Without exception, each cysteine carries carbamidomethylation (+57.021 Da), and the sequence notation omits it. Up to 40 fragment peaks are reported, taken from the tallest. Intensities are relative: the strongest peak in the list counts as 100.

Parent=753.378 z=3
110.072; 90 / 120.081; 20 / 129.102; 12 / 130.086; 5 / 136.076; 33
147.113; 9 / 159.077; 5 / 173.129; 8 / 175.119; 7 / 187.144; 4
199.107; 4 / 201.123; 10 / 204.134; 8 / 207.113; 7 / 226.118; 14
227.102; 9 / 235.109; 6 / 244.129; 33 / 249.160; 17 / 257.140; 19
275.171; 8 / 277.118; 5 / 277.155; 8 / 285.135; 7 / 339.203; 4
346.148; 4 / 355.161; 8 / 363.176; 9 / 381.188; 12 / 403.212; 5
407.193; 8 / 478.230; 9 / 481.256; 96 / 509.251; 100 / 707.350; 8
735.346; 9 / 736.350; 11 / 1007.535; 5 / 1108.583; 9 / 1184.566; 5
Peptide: LYMTDGVQEITALEYKPMR
Confidence in the match: 0.90
Next best: -
Mods: none | Theoretical neutral mass: 2257.1123 Da | Intensity explained: 13% | Bonds covered: 5 of 18 | Precursor neutral mass: 2257.112 Da | Order not shown by the fragments: L1-Y2, M3-I10, A12-K16, P17-M18
Ions assigned: 136.076 is imm(Y) | 175.119 is y1 | 249.160 is a2 | 277.155 is b2 | 403.212 is y3 | 1007.535 is y8 | 1108.583 is y9

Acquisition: Species listed for the study: Spodoptera frugiperda and Trichoplusia ni. Sample conditions: strain: Sf21; material: cells; extract: tryptic peptides, high pH reversed-phase prefractionated; method: MaxQuant Andromeda peak list, HCD FTMS. Cleaved with trypsin. Processing: isotope clusters collapsed and converted to charge 1; other peaks left as measured.